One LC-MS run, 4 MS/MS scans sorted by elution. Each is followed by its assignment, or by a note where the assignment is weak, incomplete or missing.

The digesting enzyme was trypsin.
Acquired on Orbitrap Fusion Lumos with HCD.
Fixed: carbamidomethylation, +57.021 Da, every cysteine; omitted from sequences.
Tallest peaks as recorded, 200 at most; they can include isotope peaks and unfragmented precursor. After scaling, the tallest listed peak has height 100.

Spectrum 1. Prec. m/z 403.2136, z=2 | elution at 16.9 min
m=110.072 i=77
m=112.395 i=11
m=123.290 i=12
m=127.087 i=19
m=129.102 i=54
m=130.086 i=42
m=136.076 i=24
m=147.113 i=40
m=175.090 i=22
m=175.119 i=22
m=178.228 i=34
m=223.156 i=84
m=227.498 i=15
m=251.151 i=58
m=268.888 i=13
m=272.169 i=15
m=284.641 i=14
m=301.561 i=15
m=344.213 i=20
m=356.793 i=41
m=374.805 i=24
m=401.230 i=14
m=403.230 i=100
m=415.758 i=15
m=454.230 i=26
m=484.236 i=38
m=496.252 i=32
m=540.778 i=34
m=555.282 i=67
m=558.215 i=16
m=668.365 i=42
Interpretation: HITGSYK, very likely, 90%
PTMs: none
Measured neutral mass: 804.413 Da
Assigned peaks:
immonium H: 110.072
y1-H2O: 129.102
y1-NH3: 130.086
immonium Y: 136.076
y1: 147.113
a2: 223.156
b2: 251.151
y4: 454.230
b5: 496.252
y5: 555.282
y6: 668.365

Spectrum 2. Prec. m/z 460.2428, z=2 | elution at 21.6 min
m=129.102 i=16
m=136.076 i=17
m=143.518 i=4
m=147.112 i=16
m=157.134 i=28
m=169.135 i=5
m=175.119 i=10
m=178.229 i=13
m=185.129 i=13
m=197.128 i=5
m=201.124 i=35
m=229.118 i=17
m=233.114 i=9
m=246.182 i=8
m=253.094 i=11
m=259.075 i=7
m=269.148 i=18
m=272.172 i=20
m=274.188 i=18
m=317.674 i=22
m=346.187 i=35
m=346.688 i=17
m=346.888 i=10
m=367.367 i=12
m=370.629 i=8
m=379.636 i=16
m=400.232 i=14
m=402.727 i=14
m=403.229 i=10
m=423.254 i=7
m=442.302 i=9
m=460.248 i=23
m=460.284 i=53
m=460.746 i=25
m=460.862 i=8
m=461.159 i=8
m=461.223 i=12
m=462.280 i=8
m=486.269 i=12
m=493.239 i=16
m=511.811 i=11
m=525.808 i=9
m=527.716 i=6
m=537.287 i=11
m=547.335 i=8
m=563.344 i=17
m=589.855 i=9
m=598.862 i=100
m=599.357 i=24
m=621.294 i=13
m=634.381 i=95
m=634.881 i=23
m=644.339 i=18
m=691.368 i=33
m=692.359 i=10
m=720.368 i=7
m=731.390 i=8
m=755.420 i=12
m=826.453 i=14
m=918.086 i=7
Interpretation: VEPGGHAPR, toss-up, 40% or another sequence or form, toss-up, 60%
Measured neutral mass: 918.471 Da
Assigned peaks:
y1: 175.119
a2: 201.124
b2: 229.118
y5++: 269.148
y2: 272.172
y7++: 346.187
y7++ isotope: 346.688
y5: 537.287
y7: 691.368

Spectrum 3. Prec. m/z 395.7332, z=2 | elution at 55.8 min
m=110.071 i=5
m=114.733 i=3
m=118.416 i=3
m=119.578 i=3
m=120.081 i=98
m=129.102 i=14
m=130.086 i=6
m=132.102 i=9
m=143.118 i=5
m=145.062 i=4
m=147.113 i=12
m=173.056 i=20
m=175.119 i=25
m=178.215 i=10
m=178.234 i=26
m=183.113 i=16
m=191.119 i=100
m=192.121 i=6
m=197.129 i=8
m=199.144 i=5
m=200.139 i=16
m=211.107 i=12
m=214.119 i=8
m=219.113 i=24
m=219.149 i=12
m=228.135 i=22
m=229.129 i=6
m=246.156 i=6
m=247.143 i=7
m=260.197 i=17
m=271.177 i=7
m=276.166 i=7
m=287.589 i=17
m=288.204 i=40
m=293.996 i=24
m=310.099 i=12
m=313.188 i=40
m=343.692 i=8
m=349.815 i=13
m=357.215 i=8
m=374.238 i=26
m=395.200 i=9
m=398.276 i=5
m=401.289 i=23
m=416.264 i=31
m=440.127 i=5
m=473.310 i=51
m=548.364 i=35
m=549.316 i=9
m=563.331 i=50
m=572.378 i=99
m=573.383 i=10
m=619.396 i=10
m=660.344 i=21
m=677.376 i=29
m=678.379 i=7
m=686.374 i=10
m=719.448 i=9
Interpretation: LNFGLAR, very likely, 85% or another sequence or form, long shot, 15%
PTMs: none
Measured neutral mass: 789.452 Da
Assigned peaks:
immonium F: 120.081
y1: 175.119
a2: 200.139
b2-NH3: 211.107
b2: 228.135
y2-NH3: 229.129
y2: 246.156
y4: 416.264
y5: 563.331
y6-NH3: 660.344
y6: 677.376
y6 isotope: 678.379

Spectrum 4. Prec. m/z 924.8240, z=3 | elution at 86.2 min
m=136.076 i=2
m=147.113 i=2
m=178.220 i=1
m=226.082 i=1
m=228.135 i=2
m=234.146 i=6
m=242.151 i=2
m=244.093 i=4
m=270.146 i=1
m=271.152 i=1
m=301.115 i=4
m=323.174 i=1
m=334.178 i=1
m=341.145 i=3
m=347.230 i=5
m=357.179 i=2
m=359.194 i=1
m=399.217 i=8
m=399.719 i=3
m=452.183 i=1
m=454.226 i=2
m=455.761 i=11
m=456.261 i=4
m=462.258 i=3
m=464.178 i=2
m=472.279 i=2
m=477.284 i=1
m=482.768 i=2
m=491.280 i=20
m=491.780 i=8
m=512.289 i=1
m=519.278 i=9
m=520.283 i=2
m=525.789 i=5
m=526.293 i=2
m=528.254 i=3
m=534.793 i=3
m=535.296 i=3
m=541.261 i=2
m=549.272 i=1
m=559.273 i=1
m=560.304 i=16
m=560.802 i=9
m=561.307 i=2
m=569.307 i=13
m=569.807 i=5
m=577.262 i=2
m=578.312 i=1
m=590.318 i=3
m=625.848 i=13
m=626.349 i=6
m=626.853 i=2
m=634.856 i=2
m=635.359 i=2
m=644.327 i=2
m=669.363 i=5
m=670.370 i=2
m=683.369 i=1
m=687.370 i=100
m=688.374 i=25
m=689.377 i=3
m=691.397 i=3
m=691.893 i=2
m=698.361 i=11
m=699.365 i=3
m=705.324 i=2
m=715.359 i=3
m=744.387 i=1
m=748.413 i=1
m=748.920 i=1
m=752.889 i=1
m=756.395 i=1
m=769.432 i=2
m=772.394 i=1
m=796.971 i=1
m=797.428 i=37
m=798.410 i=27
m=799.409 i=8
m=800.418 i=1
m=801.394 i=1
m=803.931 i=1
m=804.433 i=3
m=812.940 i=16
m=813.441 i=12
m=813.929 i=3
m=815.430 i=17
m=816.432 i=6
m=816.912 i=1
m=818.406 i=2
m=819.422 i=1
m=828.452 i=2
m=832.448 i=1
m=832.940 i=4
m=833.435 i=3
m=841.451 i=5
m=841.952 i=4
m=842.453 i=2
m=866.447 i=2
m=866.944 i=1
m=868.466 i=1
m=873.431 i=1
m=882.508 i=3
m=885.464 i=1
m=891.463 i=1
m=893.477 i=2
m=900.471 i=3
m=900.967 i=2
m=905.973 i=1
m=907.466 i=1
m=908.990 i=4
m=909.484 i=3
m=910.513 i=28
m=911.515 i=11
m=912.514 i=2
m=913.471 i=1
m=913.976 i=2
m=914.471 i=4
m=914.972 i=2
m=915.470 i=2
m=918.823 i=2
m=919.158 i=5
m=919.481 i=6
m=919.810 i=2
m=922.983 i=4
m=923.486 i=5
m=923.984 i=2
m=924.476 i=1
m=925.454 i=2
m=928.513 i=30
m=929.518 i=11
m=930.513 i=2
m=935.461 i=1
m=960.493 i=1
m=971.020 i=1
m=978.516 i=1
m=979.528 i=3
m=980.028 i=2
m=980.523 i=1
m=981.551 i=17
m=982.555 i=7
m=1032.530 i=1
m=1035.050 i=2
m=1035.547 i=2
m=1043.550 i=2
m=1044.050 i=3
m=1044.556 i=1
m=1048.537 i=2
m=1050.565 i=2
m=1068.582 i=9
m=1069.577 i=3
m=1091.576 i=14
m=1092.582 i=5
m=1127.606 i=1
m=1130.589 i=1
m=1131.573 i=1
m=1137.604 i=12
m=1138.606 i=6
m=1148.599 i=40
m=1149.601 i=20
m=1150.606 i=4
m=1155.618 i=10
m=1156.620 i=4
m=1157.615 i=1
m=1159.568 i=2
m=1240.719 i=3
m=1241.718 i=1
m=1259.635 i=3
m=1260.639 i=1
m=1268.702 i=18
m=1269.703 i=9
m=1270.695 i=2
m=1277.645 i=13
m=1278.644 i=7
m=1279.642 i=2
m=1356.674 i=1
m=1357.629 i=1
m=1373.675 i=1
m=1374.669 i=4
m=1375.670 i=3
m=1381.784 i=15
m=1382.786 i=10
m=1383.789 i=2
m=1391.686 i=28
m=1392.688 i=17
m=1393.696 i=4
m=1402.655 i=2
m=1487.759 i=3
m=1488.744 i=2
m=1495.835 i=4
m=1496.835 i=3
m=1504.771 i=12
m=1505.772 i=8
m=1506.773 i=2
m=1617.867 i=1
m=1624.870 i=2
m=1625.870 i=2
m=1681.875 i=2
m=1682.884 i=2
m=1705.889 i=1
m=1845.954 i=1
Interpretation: NRQEGLVIASSLLNEGYLQPAGDLSK, near certain, 99%
PTMs: none
Measured neutral mass: 2771.450 Da
Assigned peaks:
immonium Y: 136.076
y1: 147.113
int NE-H2O: 226.082
int LN: 228.135
y2: 234.146
int LQ: 242.151
int NE: 244.093
int NEG: 301.115
int GYL: 334.178
int PAGD: 341.145
y3: 347.230
int LNE: 357.179
int IASS: 359.194
b8++: 455.761
b8++ isotope: 456.261
y4: 462.258
int NEGY: 464.178
b9-NH3++: 482.768
b9++: 491.280
b9++ isotope: 491.780
y5: 519.278
y5 isotope: 520.283
b10-H2O++: 525.789
b10-H2O++ isotope: 526.293
b4: 528.254
b10++: 534.793
b10++ isotope: 535.296
int PAGDLS: 541.261
b11-H2O++: 569.307
b11-H2O++ isotope: 569.807
b11++: 578.312
y6: 590.318
b12-H2O++: 625.848
b12-H2O++ isotope: 626.349
b12-H2O++ 2nd isotope: 626.853
b12++: 634.856
b12++ isotope: 635.359
y7-H2O: 669.363
a6: 670.370
y7: 687.370
y7 isotope: 688.374
y7 2nd isotope: 689.377
b13++: 691.397
b13++ isotope: 691.893
b6: 698.361
b6 isotope: 699.365
b14++: 748.413
b14++ isotope: 748.920
y14++: 752.889
a7: 769.432
b7: 797.428
y8-NH3: 798.410
y8-NH3 isotope: 799.409
y8-NH3 2nd isotope: 800.418
b15-H2O++: 803.931
b15-NH3++: 804.433
b15++: 812.940
b15++ isotope: 813.441
y8: 815.430
y8 isotope: 816.432
b16-H2O++: 832.448
b16-NH3++: 832.940
b16-NH3++ isotope: 833.435
b16++: 841.451
b16++ isotope: 841.952
b16++ 2nd isotope: 842.453
b8: 910.513
b8 isotope: 911.515
b8 2nd isotope: 912.514
b17-NH3++: 914.471
b17-NH3++ isotope: 914.972
b17-NH3++ 2nd isotope: 915.470
precursor-H2O+++: 918.823
precursor-NH3+++: 919.158
b17++: 922.983
b17++ isotope: 923.486
b17++ 2nd isotope: 923.984
y9: 928.513
y9 isotope: 929.518
y9 2nd isotope: 930.513
b18-NH3++: 971.020
b18++: 979.528
b18++ isotope: 980.028
b18++ 2nd isotope: 980.523
b9: 981.551
b9 isotope: 982.555
b19-NH3++: 1035.050
b19-NH3++ isotope: 1035.547
b19++: 1043.550
b19++ isotope: 1044.050
b19++ 2nd isotope: 1044.556
b10-H2O: 1050.565
b10: 1068.582
b10 isotope: 1069.577
y10: 1091.576
y10 isotope: 1092.582
b21++: 1127.606
y11-H2O: 1130.589
y11-NH3: 1131.573
b11-H2O: 1137.604
b11-H2O isotope: 1138.606
y11: 1148.599
y11 isotope: 1149.601
y11 2nd isotope: 1150.606
b11: 1155.618
b11 isotope: 1156.620
b11 2nd isotope: 1157.615
y12-H2O: 1259.635
y12-H2O isotope: 1260.639
b12: 1268.702
b12 isotope: 1269.703
b12 2nd isotope: 1270.695
y12: 1277.645
y12 isotope: 1278.644
y12 2nd isotope: 1279.642
y13-H2O: 1373.675
y13-NH3: 1374.669
y13-NH3 isotope: 1375.670
b13: 1381.784
b13 isotope: 1382.786
b13 2nd isotope: 1383.789
y13: 1391.686
y13 isotope: 1392.688
y13 2nd isotope: 1393.696
b14: 1495.835
b14 isotope: 1496.835
y14: 1504.771
y14 isotope: 1505.772
y14 2nd isotope: 1506.773
y15: 1617.867
b15: 1624.870
b15 isotope: 1625.870